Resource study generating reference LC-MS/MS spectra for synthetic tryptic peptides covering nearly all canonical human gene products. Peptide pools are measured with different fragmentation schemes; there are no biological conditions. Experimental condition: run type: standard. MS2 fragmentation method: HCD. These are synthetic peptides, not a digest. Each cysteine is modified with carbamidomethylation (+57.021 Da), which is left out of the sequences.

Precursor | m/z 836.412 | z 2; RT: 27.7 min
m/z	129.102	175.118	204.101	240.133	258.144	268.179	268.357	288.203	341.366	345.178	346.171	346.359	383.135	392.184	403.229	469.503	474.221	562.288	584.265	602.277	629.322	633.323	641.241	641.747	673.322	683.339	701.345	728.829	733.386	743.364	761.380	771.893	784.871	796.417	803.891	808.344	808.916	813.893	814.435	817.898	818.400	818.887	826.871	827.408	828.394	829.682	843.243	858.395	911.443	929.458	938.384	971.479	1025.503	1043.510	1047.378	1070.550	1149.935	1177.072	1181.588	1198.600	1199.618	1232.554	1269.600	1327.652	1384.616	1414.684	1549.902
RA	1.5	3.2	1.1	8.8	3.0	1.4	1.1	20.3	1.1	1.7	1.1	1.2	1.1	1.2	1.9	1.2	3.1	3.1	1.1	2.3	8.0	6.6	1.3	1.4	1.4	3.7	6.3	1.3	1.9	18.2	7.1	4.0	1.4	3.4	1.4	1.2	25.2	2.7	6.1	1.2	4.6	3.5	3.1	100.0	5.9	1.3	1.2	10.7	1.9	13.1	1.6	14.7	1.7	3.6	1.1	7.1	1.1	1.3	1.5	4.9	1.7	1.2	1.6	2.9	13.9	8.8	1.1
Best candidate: EKSEQVLDNPEDLR
Confidence in the match: confident
Modified residues: none | Elemental formula: C69H114N20O28 | Calculated monoisotopic mass: 1670.8111 Da | Cleavages seen: 12 of 13 | Observed mass: 1670.809 Da | Order not fixed by the main ion series: P10-E11
Ion assignments:
y1: 175.118
y2: 288.203
y3: 403.229
y5: 629.322
y6: 743.364
y7: 858.395
y8: 971.479
y9: 1070.550
y10: 1198.600
y11: 1327.652
y12: 1414.684
y13 2+: 771.893
b2: 258.144
b3: 345.178
b4: 474.221
b5: 602.277
b6: 701.345
b7: 814.435
b8: 929.458
b9: 1043.510
b11: 1269.600
b12: 1384.616
y10-NH3: 1181.588
b2-H2O: 240.133
b5-H2O: 584.265
b6-H2O: 683.339
b7-H2O: 796.417
b8-H2O: 911.443
b9-H2O: 1025.503
p-H2O 2+: 827.408